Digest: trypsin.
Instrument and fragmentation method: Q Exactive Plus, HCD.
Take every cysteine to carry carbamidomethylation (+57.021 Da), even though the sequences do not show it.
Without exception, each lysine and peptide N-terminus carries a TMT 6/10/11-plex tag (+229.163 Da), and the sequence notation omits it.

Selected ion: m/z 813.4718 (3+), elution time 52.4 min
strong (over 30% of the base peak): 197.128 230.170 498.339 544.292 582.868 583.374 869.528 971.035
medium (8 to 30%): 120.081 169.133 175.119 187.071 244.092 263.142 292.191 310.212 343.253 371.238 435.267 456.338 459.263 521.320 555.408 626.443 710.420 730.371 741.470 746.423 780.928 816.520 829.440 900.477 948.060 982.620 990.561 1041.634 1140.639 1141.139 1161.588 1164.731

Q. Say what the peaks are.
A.
120.081,F immonium
175.119,y1
230.170,whole tag
498.339,y4
544.292,b3
582.868,y8 2+
583.374,y8 2+ isotope
710.420,y6
730.371,b4
829.440,b5
900.477,b6
948.060,y15 2+
971.035,b14 2+
1161.588,b9
1164.731,y8

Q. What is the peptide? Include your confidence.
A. AQDWVAFGGLPKPDLPIR (99%)

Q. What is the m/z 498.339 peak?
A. That's y4 at m/z 498.339, in other words the last 4 residues (LPIR), charge 1+.

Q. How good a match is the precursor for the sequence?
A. Calculation gives m/z 813.4702, hence an error of +2.0 ppm.

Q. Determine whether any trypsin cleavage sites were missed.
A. No, none.

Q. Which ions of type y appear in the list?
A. y1, y4, y6, y8 and y15.